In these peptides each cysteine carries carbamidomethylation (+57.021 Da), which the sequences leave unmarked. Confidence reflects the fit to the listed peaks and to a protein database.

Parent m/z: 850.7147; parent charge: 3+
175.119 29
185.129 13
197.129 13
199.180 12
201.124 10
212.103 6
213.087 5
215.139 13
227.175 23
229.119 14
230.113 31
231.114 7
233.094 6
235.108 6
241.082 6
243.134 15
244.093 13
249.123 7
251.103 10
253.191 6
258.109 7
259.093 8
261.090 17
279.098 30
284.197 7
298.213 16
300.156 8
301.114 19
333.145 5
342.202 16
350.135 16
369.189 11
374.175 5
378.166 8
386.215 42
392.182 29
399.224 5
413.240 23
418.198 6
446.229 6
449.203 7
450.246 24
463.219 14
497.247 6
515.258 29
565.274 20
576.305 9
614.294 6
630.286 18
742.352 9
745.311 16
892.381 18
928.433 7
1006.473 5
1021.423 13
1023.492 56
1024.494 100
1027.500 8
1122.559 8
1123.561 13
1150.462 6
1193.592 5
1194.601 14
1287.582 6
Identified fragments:
175.119 → y1 +R
386.215 → y3 +PN
515.258 → y4 +E
630.286 → y5 +D
745.311 → y6 +D
892.381 → y7 +F
1021.423 → y8 +E
1150.462 → y9 +E
249.123 → b2 +FT
614.294 → b5 +DLH
742.352 → b6 +Q
928.433 → b7 +W
1027.500 → b8 +V
1287.582 → b10 +ME
369.189 → y3-NH3
497.247 → y4-H2O
231.114 → b2-H2O
374.175 → int(MEL)
Candidate sequences:
1. FTDLHQWVMELEEFDDEPNR (prob. 99%)
Share of listed intensity explained: 26% | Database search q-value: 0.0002 | Protein: Fe-S assembly protein IscX (iscX, A0AAW4B376) | Location: 27-46 | Precursor neutral mass: 2549.122 Da
Further peaks fit a co-eluting peptide: YDLLAVPVFDDQFR/2 at m/z 849.43, with b2 279.098, b3 392.182, y3 450.246, y4 565.274, b5 576.305, y8 1023.492, y9 1122.559, y10 1193.592

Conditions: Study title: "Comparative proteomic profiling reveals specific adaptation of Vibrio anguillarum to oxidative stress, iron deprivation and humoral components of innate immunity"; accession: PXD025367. Sample origin: Vibrio anguillarum. Cultures in LB with 2% salt (LBs20) at 25°C harvested at several OD600 values or grown in M9va with salmon serum; pellet and secretome separated, bead homogenization, TCA precipitation, trypsin digestion, nanoLC-MS/MS on Ultimate 3000 with Q Exactive. The protease here was trypsin. Recorded with HCD fragmentation (instrument: Q Exactive).